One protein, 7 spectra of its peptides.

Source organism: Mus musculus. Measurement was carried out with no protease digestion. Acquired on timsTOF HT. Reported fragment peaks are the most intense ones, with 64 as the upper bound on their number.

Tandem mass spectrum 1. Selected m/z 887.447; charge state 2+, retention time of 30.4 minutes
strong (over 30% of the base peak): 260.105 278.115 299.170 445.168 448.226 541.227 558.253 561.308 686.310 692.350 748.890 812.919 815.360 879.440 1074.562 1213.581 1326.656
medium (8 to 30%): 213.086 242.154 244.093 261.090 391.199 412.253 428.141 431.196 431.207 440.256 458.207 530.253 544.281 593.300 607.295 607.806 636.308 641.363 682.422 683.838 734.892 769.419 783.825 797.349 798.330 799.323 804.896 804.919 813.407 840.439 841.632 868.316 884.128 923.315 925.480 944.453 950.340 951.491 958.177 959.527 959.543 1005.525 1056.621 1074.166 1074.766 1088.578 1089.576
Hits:
* SDNQLQEGKNVIGLQM	secure, 99%
What each peak is: y2 278.115 | y3 391.199 | y4 448.226 | y5 561.308 | y9 959.527 | y10 1088.578 | b4 445.168 | b5 558.253 | b6 686.310 | b7 815.360 | b11 1213.581 | b11²⁺ 607.295 | b12 1326.656 | b13²⁺ 692.350 | b14²⁺ 748.890 | b15²⁺ 812.919 | y2-H2O 260.105 | y2-NH3 261.090 | y4-NH3 431.196 | y5-NH3 544.281 | b4-NH3 428.141 | b5-NH3 541.227 | b7-H2O 797.349 | b7-NH3 798.330 | b13-NH3²⁺ 683.838 | int GLQ 299.170 | int IGLQ 412.253 | y10 iso1 1089.576

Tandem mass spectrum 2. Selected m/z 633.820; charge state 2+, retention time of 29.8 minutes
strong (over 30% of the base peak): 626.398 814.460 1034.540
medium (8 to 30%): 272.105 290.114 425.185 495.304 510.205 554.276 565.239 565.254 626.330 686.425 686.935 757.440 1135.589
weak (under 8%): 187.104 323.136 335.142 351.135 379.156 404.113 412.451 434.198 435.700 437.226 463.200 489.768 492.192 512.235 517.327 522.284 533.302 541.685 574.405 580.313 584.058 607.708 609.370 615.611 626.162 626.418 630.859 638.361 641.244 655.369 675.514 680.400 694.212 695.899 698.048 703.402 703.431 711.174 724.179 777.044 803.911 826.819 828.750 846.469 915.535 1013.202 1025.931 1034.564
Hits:
* MTGYGMPRQIL	secure, 99%
What each peak is: y5 626.398 | y6 757.440 | y7 814.460 | y9 1034.540 | y10 1135.589 | b3 290.114 | b5 510.205 | b6 641.244 | y5-NH3 609.370 | b3-H2O 272.105 | b5-H2O 492.192 | int PRQI 495.304

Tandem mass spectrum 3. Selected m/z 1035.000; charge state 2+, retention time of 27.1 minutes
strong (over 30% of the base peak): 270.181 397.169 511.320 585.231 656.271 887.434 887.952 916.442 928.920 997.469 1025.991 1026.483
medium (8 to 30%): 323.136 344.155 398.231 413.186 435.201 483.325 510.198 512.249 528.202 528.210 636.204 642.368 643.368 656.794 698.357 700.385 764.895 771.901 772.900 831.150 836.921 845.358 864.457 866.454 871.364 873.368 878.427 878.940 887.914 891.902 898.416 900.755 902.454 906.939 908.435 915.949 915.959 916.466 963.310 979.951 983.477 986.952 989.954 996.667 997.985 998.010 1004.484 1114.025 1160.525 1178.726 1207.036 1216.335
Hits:
* VIGLQMGTNRGASQAGMTGYG	secure, 99%
What each peak is: y4 397.169 | y5 528.210 | y6 585.231 | y7 656.271 | y9 871.364 | y19²⁺ 928.920 | b3 270.181 | b5 511.320 | b6 642.368 | b17²⁺ 836.921 | b18²⁺ 887.434 | b19²⁺ 915.949 | b20²⁺ 997.469 | y5-H2O 510.198 | y18-NH3²⁺ 891.902 | b14-H2O²⁺ 698.357 | b18-H2O²⁺ 878.427 | b18-NH3²⁺ 878.940 | b19-H2O²⁺ 906.939 | a5 483.325 | precursor-H2O²⁺ 1025.991 | precursor-NH3²⁺ 1026.483 | int GASQ 344.155

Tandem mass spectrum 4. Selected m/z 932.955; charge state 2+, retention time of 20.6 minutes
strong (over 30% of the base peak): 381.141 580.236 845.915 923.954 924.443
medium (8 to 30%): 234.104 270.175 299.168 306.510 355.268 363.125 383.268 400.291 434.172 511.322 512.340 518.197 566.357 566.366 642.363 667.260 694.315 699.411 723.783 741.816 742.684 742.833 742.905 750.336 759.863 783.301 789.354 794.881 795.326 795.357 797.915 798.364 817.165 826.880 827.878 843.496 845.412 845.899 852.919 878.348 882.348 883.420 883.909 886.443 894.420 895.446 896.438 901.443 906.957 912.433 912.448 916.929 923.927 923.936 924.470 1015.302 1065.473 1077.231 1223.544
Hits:
* VIGLQMGTNRGASQAGM(+15.99)TG	secure, 99%
What each peak is: y4 381.141 | y6 580.236 | y7 667.260 | y9 795.326 | y11 1065.473 | y13 1223.544 | y15²⁺ 741.816 | y16²⁺ 798.364 | y17²⁺ 826.880 | y18²⁺ 883.420 | b4 383.268 | b5 511.322 | b6 642.363 | b18²⁺ 895.446 | y5-H2O 434.172 | y16-H2O²⁺ 789.354 | y17-CH4SO²⁺ 794.881 | b18-H2O²⁺ 886.443 | a4 355.268 | precursor-H2O²⁺ 923.954 | precursor-NH3²⁺ 924.443 | int GLQ 299.168

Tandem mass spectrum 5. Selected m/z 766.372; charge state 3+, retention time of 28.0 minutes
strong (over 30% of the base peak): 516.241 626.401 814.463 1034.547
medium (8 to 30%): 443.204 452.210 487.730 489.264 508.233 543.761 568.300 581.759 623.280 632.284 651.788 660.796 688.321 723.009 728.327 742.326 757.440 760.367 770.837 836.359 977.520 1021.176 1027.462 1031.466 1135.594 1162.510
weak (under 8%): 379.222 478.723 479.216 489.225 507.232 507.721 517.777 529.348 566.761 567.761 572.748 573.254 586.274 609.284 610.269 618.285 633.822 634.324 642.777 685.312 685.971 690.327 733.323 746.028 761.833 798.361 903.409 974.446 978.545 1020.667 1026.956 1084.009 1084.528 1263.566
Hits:
* MGTNRGASQAGMTGYGMPRQIL	secure, 99%
What each peak is: y4 529.348 | y5 626.401 | y6 757.440 | y6²⁺ 379.222 | y7 814.463 | y8 977.520 | y8²⁺ 489.264 | y9 1034.547 | y9²⁺ 517.777 | y10 1135.594 | y10²⁺ 568.300 | y11²⁺ 633.822 | b7 688.321 | b9 903.409 | b9²⁺ 452.210 | b10 974.446 | b10²⁺ 487.730 | b11 1031.466 | b11²⁺ 516.241 | b12 1162.510 | b12²⁺ 581.759 | b13 1263.566 | b13²⁺ 632.284 | b14²⁺ 660.796 | b15²⁺ 742.326 | b16²⁺ 770.837 | b17²⁺ 836.359 | b20²⁺ 1026.956 | b9-H2O²⁺ 443.204 | b10-H2O²⁺ 478.723 | b10-NH3²⁺ 479.216 | b11-H2O²⁺ 507.232 | b11-NH3²⁺ 507.721 | b12-H2O²⁺ 572.748 | b13-H2O²⁺ 623.280 | b14-H2O²⁺ 651.788 | b15-H2O²⁺ 733.323 | b16-H2O²⁺ 761.833 | precursor-H2O³⁺ 760.367 | y11²⁺ iso1 634.324 | b20²⁺ iso1 1027.462

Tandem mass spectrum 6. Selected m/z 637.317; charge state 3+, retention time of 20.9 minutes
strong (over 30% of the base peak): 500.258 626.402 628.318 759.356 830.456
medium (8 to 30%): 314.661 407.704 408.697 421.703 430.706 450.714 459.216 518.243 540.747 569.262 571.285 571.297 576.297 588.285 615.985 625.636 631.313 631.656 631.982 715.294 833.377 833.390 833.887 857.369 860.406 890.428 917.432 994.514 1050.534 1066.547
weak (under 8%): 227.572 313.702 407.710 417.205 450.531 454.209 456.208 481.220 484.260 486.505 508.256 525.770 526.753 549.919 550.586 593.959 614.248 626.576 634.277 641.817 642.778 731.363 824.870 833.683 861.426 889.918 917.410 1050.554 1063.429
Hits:
* RGASQAGMTGYGM(+15.99)PRQIL	secure, 99%
What each peak is: y5 626.402 | y5²⁺ 313.702 | y7 830.456 | y9 1050.534 | y9²⁺ 525.770 | y10²⁺ 576.297 | y11²⁺ 641.817 | b5 500.258 | b6 571.297 | b7 628.318 | b7²⁺ 314.661 | b8 759.356 | b9 860.406 | b9²⁺ 430.706 | b10 917.432 | b10²⁺ 459.216 | b11²⁺ 540.747 | b12²⁺ 569.262 | b13²⁺ 642.778 | b16²⁺ 833.377 | b17²⁺ 889.918 | b9-H2O²⁺ 421.703 | b16-NH3²⁺ 824.870 | a8 731.363 | precursor-CH4SO³⁺ 615.985 | precursor-H2O³⁺ 631.313

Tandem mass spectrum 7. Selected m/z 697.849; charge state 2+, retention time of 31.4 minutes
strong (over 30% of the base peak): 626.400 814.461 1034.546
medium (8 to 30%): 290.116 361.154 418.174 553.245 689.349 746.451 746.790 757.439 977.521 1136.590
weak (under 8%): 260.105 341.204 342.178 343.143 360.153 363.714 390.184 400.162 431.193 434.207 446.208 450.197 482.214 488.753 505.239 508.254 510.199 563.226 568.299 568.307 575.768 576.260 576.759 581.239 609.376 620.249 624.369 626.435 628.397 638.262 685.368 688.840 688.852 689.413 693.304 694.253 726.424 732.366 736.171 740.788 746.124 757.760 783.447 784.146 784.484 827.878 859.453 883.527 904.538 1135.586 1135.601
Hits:
* AGMTGYGMPRQIL	secure, 99%
What each peak is: y5 626.400 | y6 757.439 | y7 814.461 | y8 977.521 | y9 1034.546 | y10 1135.586 | y10²⁺ 568.299 | b3 260.105 | b4 361.154 | b5 418.174 | b6 581.239 | b7 638.262 | b11²⁺ 575.768 | y5-NH3 609.376 | b4-H2O 343.143 | b5-H2O 400.162 | b6-H2O 563.226 | b7-H2O 620.249 | a5 390.184 | a6 553.245 | precursor-H2O²⁺ 688.840 | int GMT 290.116

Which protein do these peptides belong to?
Transgelin-2 (Tagln2, Q9WVA4).

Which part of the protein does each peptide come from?
SDNQLQEGKNVIGLQM (163-178), VIGLQMGTNRGASQAGMTG (173-191), VIGLQMGTNRGASQAGMTGYG (173-193), MGTNRGASQAGMTGYGMPRQIL (178-199), RGASQAGMTGYGMPRQIL (182-199), AGMTGYGMPRQIL (187-199), MTGYGMPRQIL (189-199).

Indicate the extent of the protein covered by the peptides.
Covered residues: 37/199 (19%).